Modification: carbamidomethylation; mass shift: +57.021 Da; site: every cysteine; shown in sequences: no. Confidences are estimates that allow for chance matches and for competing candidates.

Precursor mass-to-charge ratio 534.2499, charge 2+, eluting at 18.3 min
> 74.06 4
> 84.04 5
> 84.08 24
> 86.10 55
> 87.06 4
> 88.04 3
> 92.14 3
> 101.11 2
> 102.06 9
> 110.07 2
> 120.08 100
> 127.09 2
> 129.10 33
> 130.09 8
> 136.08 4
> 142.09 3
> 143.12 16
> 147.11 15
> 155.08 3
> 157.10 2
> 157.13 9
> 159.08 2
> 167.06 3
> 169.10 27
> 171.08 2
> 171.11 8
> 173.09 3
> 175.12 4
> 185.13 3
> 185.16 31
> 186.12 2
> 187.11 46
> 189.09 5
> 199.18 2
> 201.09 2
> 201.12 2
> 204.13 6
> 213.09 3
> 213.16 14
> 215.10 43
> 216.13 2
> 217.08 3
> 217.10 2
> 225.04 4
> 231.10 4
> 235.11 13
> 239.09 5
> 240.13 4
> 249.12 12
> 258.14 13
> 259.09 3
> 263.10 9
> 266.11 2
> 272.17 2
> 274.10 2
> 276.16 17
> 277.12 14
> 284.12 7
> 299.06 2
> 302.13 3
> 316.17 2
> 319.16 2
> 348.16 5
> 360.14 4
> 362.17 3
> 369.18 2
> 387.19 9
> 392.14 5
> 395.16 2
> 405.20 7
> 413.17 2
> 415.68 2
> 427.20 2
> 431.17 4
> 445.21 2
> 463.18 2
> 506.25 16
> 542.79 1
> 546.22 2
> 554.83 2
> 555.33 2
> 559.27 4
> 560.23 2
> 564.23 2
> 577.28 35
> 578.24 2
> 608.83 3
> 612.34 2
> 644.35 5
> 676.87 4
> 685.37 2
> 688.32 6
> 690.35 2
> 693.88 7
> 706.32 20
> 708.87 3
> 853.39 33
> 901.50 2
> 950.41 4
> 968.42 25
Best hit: VDFEATEEK
ID confidence: firm, 99%
PTMs: none
Chemical formula: C46H70N10O19
Mass error: +3.2 ppm
Backbone bonds with an ion: 8 of 8
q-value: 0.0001
Neutral mass: 1066.485 Da
Peak labels: 147.11 (y1), 276.16 (y2), 405.20 (y3), 506.25 (y4), 577.28 (y5), 706.32 (y6), 853.39 (y7), 427.20 (y7 2+), 968.42 (y8), 215.10 (b2), 362.17 (b3), 129.10 (y1-H2O), 130.09 (y1-NH3), 258.14 (y2-H2O), 387.19 (y3-H2O), 559.27 (y5-H2O), 688.32 (y6-H2O), 950.41 (y8-H2O), 187.11 (a2), 155.08 (int AT-H2O), 173.09 (int AT), 201.09 (int EA), 213.09 (int TE-H2O), 231.10 (int TE), 235.11 (int DF-CO), 249.12 (int FE-CO), 259.09 (int EE), 263.10 (int DF), 277.12 (int FE), 284.12 (int EAT-H2O), 302.13 (int EAT), 348.16 (int FEA), 360.14 (int TEE), 392.14 (int DFE), 431.17 (int EATE), 463.18 (int DFEA), 74.06 (imm. T), 84.04 (imm. E-H2O), 84.08 (imm. K-NH3), 88.04 (imm. D), 101.11 (imm. K), 102.06 (imm. E), 120.08 (imm. F)

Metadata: Recorded for this sample: organism: SEM1b microbial consortium (Ruminiclostridium thermocellum, Coprothermobacter proteolyticus, Methanothermobacter thermautotrophicus and others); material: cells from culture; medium: spruce cellulose medium; time: 23 h. Digestion: trypsin. Spectra from Q Exactive, fragmentation method HCD.